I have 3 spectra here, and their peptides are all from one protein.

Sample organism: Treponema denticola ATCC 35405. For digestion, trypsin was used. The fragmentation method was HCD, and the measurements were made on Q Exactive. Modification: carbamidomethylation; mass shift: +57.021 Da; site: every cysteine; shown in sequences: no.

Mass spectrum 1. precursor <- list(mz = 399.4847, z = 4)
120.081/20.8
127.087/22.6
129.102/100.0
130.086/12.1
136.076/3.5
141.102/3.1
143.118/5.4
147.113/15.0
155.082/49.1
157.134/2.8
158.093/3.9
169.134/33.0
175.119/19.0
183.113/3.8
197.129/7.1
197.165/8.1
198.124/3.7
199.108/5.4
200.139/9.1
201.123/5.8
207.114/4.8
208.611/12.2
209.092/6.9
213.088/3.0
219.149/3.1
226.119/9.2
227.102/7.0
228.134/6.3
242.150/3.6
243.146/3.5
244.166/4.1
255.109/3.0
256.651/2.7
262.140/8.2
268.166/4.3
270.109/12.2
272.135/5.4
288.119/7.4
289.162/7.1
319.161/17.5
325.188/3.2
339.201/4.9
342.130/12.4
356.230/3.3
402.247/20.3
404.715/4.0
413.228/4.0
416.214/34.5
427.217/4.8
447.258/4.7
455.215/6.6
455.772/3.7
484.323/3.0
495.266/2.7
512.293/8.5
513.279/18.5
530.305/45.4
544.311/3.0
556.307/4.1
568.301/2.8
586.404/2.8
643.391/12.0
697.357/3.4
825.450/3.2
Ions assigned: 147.113 (y1), 262.140 (y2), 319.161 (y3), 416.214 (y4), 208.611 (y4(2+)), 544.311 (y5), 556.307 (y10(2+)), 356.230 (b3), 484.323 (b4), 825.450 (b7), 413.228 (b7(2+)), 129.102 (y1-18), 130.086 (y1-17), 339.201 (b3-17), 404.715 (b7-17(2+))
Peptide matches:
- KINKPEDILKPGDK	0.98

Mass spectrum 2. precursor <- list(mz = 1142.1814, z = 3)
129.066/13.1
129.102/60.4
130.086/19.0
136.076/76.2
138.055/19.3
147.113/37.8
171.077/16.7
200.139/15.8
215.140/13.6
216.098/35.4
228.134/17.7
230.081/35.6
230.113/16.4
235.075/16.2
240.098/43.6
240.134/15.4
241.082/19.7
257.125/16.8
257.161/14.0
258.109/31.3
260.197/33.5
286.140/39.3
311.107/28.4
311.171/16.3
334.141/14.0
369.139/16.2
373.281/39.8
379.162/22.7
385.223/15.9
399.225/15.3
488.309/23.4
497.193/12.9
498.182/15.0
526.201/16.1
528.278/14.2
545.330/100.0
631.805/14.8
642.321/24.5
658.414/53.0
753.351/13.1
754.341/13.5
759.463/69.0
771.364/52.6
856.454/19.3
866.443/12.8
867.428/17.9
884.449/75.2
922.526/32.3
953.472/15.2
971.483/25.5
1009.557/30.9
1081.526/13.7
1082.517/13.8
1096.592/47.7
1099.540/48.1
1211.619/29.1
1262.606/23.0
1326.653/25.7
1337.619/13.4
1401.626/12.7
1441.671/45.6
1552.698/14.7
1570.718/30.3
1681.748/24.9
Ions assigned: 147.113 (y1), 260.197 (y2), 373.281 (y3), 488.309 (y4), 545.330 (y5), 658.414 (y6), 759.463 (y7), 922.526 (y8), 1009.557 (y9), 1096.592 (y10), 1211.619 (y11), 1326.653 (y12), 1441.671 (y13), 1570.718 (y14), 257.161 (b2), 385.223 (b3), 642.321 (b5), 771.364 (b6), 884.449 (b7), 971.483 (b8), 1099.540 (b9), 1262.606 (b10), 631.805 (b10(2+)), 129.102 (y1-18), 130.086 (y1-17), 1552.698 (y14-18), 1681.748 (y15-17), 240.134 (b2-17), 753.351 (b6-18), 754.341 (b6-17), 866.443 (b7-18), 867.428 (b7-17), 953.472 (b8-18), 1081.526 (b9-18), 1082.517 (b9-17), 856.454 (a7), 215.140 (int TL), 216.098 (int SQ), 230.113 (int QE-28), 235.075 (int M(ox)S), 240.098 (int QE-18), 257.125 (int QQ), 258.109 (int QE), 286.140 (int LGD), 311.107 (int YM(ox)), 379.162 (int SQY), 399.225 (int LGDL), 526.201 (int SQYM(ox)), 136.076 (Y immonium)
Peptide matches:
- KQQQEEISQYM(ox)STEQEDDDSSYTLGDLLK	0.99

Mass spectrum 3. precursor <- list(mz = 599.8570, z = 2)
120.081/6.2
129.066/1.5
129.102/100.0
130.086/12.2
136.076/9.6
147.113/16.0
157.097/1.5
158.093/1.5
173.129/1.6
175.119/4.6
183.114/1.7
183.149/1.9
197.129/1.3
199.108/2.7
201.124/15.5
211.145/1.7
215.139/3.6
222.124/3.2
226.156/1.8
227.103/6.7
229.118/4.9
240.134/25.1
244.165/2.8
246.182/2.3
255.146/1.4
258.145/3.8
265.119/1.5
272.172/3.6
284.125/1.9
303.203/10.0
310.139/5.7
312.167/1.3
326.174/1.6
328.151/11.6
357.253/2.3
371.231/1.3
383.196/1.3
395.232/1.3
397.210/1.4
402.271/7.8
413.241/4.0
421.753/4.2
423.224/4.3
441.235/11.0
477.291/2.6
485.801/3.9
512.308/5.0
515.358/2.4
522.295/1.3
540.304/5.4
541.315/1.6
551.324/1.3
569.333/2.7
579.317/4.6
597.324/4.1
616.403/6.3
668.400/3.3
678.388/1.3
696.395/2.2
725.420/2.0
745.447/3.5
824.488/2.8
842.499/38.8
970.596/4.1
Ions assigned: 147.113 (y1), 246.182 (y2), 303.203 (y3), 402.271 (y4), 515.358 (y5), 616.403 (y6), 745.447 (y7), 842.499 (y8), 421.753 (y8(2+)), 970.596 (y9), 485.801 (y9(2+)), 229.118 (b2), 129.102 (y1-18), 130.086 (y1-17), 824.488 (y8-18), 413.241 (y8-17(2+)), 477.291 (y9-17(2+)), 541.315 (y10-18(2+)), 201.124 (a2), 310.139 (int PET-18), 328.151 (int PET), 371.231 (int TLVG), 441.235 (int PETL), 540.304 (int PETLV), 597.324 (int PETLVG)
Peptide matches:
- VEKPETLVGVK	0.99

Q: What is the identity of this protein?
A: Cytidylate kinase (cmk, Q73KY7).

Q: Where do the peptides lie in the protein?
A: VEKPETLVGVK (389-399), KINKPEDILKPGDK (565-578), KQQQEEISQYMSTEQEDDDSSYTLGDLLK (779-807).

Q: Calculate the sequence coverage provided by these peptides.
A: The protein has 811 residues and they cover 54 of them (7%).